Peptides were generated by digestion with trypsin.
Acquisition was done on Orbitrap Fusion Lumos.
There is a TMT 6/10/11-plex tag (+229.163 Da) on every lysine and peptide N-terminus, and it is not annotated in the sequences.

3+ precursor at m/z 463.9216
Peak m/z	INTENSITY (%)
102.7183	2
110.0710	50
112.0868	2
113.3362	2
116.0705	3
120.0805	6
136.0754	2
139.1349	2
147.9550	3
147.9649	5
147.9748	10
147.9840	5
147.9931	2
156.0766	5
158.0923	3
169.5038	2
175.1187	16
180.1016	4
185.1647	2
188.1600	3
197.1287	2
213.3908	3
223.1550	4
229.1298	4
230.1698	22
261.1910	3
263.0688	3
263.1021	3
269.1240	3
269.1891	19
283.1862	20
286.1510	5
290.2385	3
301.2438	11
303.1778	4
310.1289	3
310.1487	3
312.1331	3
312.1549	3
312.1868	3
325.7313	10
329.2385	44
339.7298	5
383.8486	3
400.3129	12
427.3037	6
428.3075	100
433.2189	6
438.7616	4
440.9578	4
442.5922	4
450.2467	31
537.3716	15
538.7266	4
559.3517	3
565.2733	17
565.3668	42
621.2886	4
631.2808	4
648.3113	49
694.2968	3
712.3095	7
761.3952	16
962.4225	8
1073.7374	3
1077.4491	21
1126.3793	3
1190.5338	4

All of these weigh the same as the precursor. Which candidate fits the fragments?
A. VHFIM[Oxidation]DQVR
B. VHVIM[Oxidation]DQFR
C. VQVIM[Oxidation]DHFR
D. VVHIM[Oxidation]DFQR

Candidate D.

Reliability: near certain, 99%
Peak identities: 428.3075 (b2), 110.0710 (imm(H)), 648.3113 (y5-64), 329.2385 (b1), 565.3668 (b3), 450.2467 (y3), 230.1698 (whole tag), 283.1862 (b3^2), 565.2733 (y4), 761.3952 (y6-64), 175.1187 (y1), 537.3716 (a3), 400.3129 (a2), 301.2438 (a1), 712.3095 (y5), 120.0805 (imm(F)), 433.2189 (y3-17), 339.7298 (b4^2), 286.1510 (y2-17), 303.1778 (y2), 442.5922 (prec-64^3), 263.0688 (internal M[Oxidation]D), 158.0923 (y1-17), 694.2968 (y5-18), 263.1021 (internal DF), 112.0868 (imm(R-17))